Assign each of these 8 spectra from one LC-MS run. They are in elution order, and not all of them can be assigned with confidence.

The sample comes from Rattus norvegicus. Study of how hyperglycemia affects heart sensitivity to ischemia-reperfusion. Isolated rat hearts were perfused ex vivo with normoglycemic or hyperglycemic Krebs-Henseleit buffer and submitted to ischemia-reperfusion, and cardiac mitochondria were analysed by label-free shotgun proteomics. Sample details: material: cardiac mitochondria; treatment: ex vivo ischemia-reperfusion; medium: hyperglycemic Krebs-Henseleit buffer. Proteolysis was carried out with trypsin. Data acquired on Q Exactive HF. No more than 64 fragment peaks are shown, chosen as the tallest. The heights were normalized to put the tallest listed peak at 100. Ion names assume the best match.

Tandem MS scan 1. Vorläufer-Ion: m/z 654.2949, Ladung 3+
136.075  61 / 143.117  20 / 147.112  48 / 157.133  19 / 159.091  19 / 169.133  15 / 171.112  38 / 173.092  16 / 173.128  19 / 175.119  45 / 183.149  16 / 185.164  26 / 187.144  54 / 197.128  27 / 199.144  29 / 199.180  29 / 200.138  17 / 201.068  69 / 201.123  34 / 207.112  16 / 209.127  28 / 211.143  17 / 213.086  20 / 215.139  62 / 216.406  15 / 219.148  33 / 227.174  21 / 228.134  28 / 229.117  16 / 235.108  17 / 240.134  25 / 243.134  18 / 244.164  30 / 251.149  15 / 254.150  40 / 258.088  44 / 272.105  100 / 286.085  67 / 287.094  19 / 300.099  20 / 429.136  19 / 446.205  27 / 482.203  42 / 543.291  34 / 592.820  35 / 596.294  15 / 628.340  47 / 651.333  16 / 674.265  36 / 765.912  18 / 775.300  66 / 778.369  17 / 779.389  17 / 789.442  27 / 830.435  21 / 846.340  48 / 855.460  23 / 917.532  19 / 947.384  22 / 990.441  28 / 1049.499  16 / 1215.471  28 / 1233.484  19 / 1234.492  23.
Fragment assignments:
  147.112 y(1)
  200.138 y(2)-H2O
  201.123 y(2)-NH3
  228.134 IGG internal
  258.088 a(2)
  286.085 b(2)
  446.205 y(3)
  482.203 b(4)-H2O
  674.265 y(4)
  775.300 y(5)
  846.340 y(6)
  947.384 y(7)
  1215.471 y(11)-H2O
  1233.484 y(11)
  1234.492 y(11) iso1
Peptide matches:
1) GC[Nethylmaleimide]ITIIGGGDTATC[Nethylmaleimide]C[Nethylmaleimide]AK with an M+2 precursor - firm, 99%

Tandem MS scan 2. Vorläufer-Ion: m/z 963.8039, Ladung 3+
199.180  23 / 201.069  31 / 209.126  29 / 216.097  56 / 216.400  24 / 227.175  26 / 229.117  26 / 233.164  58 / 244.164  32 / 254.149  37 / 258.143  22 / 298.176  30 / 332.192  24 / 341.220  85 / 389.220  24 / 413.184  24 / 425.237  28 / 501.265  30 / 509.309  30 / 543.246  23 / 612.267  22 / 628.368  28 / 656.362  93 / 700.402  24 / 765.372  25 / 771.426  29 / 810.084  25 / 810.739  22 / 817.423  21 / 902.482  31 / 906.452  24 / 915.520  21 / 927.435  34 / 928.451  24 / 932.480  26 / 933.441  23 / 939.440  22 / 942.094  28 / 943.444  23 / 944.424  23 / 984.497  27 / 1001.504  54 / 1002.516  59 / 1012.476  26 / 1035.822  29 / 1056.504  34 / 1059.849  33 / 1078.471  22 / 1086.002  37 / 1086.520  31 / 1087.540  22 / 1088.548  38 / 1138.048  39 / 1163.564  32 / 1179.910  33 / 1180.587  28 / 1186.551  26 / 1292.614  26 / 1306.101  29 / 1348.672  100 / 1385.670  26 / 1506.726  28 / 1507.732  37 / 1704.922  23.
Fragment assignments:
  233.164 a(2)
  332.192 y(3)
  389.220 b(3)
  656.362 y(6)-NH3
  915.520 y(8)
  927.435 y(15)++
  1012.476 y(17)++
  1086.002 y(18)++
  1306.101 y(22)-NH3++
Peptide matches:
1) FIQESIFGLC[Nethylmaleimide]PHMTEDNKDLIQGK with an M+1 precursor - fair, 70%

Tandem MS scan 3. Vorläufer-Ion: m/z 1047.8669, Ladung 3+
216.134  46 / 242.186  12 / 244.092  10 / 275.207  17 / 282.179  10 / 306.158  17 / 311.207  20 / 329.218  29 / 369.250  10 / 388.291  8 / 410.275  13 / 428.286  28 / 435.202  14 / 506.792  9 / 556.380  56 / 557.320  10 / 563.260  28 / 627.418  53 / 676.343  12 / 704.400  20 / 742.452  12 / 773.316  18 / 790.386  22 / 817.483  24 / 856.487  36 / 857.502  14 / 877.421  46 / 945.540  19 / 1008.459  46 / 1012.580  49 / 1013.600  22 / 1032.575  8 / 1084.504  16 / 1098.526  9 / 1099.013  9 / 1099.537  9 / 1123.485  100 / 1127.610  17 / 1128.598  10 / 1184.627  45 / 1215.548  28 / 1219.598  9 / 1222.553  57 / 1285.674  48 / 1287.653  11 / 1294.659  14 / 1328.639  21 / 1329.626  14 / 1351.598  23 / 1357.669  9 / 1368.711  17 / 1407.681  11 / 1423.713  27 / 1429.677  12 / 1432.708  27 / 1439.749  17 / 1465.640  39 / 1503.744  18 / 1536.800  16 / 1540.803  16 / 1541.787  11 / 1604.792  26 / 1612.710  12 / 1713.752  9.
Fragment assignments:
  216.134 b(2)
  242.186 KI internal
  275.207 y(2)
  282.179 PAL internal
  311.207 b(3)-H2O
  329.218 b(3)
  388.291 y(3)
  410.275 b(4)-H2O
  428.286 b(4)
  506.792 y(10)++
  556.380 y(5)
  627.418 y(6)
  704.400 b(6)
  817.483 b(7)
  856.487 y(8)
  945.540 b(8)
  1012.580 y(10)
  1032.575 b(9)
  1084.504 b(20)-H2O++
  1098.526 y(21)++
  1127.610 y(11)
  1184.627 y(12)
  1285.674 y(13)
  1294.659 b(11)
  1368.711 y(14)-CH4SO
  1423.713 b(12)
  1432.708 y(14)
  1439.749 y(15)-CH4SO
  1503.744 y(15)
  1536.800 b(13)
  1540.803 y(16)-CH4SO
  1604.792 y(16)
Peptide matches:
1) SKIVEFLQSFDEITAM[Oxidation]TGDGVNDAPALKK with an M+1 precursor - firm, 99%

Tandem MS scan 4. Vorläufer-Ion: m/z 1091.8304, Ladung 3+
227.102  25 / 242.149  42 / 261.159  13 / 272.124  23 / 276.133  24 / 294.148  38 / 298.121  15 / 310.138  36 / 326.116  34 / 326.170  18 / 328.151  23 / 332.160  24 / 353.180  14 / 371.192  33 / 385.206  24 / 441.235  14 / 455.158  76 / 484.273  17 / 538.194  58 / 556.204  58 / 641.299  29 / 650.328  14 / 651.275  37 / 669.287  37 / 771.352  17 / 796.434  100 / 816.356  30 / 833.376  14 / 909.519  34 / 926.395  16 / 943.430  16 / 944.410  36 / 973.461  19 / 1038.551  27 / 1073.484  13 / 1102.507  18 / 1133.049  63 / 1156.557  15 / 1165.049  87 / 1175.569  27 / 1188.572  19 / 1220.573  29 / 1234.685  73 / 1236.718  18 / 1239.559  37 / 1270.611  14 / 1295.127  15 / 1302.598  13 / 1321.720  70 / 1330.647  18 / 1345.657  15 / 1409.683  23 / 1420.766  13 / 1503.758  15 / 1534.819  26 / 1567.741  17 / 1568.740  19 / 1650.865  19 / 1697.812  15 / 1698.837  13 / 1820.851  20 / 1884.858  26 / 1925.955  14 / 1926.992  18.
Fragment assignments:
  242.149 AGI internal
  294.148 y(2)
  298.121 a(2)
  310.138 PET-H2O internal
  326.116 b(2)
  328.151 PET internal
  332.160 PSF internal
  441.235 PETL internal
  455.158 b(3)
  538.194 b(4)-H2O
  556.204 b(4)
  641.299 a(5)
  651.275 b(5)-H2O
  669.287 b(5)
  816.356 b(6)
  926.395 b(7)-H2O
  944.410 b(7)
  973.461 y(8)
  1102.507 y(9)
  1133.049 y(21)-CH4SO++
  1165.049 y(21)++
  1175.569 y(10)-CH4SO
  1220.573 y(22)-NH3++
  1239.559 y(10)
  1270.611 y(23)-CH4SO++
  1302.598 y(23)++
  1409.683 y(12)
  1567.741 y(14)
  1568.740 y(14) iso1
  1820.851 y(17)-CH4SO
  1884.858 y(17)
Peptide matches:
1) C[Nethylmaleimide]PETLFQPSFIGMESAGIHETTYNSIM[Oxidation]K with an M+1 precursor - good, 90%

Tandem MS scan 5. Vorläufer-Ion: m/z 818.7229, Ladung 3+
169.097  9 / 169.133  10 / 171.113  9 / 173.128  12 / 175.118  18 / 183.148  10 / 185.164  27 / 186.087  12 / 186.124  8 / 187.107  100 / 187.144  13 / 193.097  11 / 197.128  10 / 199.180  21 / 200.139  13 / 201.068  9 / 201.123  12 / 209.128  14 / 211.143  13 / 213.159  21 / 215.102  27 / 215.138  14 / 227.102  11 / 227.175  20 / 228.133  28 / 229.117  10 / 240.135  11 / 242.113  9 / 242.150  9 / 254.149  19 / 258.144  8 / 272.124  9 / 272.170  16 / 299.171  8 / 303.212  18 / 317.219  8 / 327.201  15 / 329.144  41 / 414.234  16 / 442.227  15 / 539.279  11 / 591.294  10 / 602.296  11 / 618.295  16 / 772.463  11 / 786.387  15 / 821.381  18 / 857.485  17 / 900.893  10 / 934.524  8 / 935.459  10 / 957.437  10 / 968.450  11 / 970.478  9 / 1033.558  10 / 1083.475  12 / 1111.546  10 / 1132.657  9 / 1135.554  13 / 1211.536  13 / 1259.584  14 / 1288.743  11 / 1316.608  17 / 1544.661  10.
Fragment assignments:
  187.107 a(2)
  215.102 b(2)
  228.133 GGI internal
  272.124 b(3)
  299.171 LAN internal
  303.212 y(2)
  327.201 VGGI internal
  329.144 b(4)
  414.234 a(5)
  442.227 b(5)
  618.295 y(4)-H2O
  821.381 y(6)
  900.893 y(14)++
  957.437 y(15)++
  1259.584 y(9)
  1316.608 y(10)
  1544.661 y(11)
Peptide matches:
1) DVGGIVLANAC[Nethylmaleimide]GPC[Nethylmaleimide]IGQW[Dioxidation]DRK - good, 85%

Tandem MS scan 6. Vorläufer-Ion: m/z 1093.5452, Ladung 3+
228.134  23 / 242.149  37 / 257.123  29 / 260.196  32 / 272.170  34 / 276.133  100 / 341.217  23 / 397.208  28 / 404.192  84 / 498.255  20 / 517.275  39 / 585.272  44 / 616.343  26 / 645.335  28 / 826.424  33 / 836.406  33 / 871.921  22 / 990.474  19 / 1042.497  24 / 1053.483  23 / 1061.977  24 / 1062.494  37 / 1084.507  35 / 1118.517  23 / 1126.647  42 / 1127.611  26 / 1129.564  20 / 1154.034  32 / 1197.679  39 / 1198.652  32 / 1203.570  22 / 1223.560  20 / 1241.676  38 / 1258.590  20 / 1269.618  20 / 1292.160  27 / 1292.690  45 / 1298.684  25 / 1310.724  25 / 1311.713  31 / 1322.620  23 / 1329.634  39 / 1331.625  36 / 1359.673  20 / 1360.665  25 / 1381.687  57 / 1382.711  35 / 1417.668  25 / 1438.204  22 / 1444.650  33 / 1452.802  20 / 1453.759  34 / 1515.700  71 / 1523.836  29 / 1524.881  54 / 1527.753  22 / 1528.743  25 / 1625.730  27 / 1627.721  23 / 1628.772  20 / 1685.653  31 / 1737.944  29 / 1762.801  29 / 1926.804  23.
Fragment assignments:
  242.149 ALG internal
  276.133 b(2)
  341.217 QLV internal
  397.208 y(3)
  404.192 b(3)
  498.255 y(4)
  517.275 b(4)
  616.343 b(5)
  826.424 y(7)
  1042.497 y(9)
  1053.483 b(18)-NH3++
  1061.977 y(18)++
  1118.517 y(19)++
  1154.034 y(20)++
  1203.570 y(21)++
  1258.590 y(22)-H2O++
  1269.618 y(11)
  1322.620 y(23)-H2O++
  1331.625 y(23)++
  1625.730 y(13)
  1762.801 y(14)
Peptide matches:
1) FQQLVQQVALGTMAHC[Nethylmaleimide]QNLTDQLSTYSK with an M+1 precursor - firm, 98%

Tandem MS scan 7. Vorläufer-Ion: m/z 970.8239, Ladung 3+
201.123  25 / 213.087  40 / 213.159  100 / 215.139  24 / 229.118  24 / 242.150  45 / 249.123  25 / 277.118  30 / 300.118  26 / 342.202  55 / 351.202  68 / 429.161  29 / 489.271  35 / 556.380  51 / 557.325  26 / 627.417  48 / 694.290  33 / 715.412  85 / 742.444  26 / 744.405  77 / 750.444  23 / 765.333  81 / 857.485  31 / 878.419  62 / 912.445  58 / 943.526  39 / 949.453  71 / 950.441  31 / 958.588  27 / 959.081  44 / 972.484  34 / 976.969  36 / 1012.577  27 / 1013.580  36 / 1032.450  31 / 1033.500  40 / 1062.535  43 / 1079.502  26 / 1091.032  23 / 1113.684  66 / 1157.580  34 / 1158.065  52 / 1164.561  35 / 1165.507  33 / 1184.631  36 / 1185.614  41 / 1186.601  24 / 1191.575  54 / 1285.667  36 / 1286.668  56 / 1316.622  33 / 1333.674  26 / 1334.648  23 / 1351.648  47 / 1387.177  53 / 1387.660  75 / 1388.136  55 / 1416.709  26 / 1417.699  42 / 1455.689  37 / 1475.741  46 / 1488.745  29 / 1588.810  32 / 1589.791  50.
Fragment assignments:
  213.159 b(2)
  342.202 b(3)
  489.271 b(4)
  556.380 y(5)
  627.417 y(6)
  742.444 y(7)
  857.485 y(8)
  1013.580 y(10)
  1062.535 b(9)-NH3
  1091.032 y(21)++
  1185.614 y(12)
  1191.575 b(10)-NH3
  1286.668 y(13)
  1417.699 y(14)
  1475.741 b(13)-H2O
  1488.745 y(15)
  1589.791 y(16)
Peptide matches:
1) IVEFLQSFDEITAMTGDGVN[Deamidated]DAPALKK - good, 95%

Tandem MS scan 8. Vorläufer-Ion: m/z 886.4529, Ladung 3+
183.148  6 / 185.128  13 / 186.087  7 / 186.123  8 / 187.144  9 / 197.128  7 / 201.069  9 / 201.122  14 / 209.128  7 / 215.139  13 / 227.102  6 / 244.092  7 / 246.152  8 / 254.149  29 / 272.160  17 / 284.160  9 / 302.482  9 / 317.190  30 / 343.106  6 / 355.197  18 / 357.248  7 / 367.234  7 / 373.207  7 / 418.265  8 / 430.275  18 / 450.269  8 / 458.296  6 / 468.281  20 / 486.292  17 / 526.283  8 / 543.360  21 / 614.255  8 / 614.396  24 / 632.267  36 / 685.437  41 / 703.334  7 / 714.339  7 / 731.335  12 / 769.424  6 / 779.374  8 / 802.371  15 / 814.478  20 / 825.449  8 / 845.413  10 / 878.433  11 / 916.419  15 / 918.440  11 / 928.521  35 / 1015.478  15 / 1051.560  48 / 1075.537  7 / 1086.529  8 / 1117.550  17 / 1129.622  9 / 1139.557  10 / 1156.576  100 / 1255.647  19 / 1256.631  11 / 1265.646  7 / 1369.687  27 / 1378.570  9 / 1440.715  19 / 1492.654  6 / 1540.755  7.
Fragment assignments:
  185.128 b(2)
  186.087 AN internal
  187.144 LT-CO internal
  197.128 LT-H2O internal
  201.122 SL internal
  215.139 LT internal
  244.092 NE internal
  246.152 y(2)
  254.149 b(3)-H2O
  272.160 b(3)
  317.190 y(3)
  343.106 C[Nethylmaleimide]N internal
  367.234 b(4)-H2O
  373.207 ASLT internal
  430.275 y(4)
  458.296 a(5)
  468.281 b(5)-H2O
  486.292 b(5)
  543.360 y(5)
  614.396 y(6)
  685.437 y(7)
  769.424 b(8)-H2O
  814.478 y(8)
  928.521 y(9)
  1117.550 b(12)
  1139.557 y(10)-NH3
  1156.576 y(10)
  1255.647 y(11)
  1369.687 y(12)
  1440.715 y(13)
Peptide matches:
1) LASLTPGFSGADVANVC[Nethylmaleimide]NEAALIAAR with an M+1 precursor - firm, 99%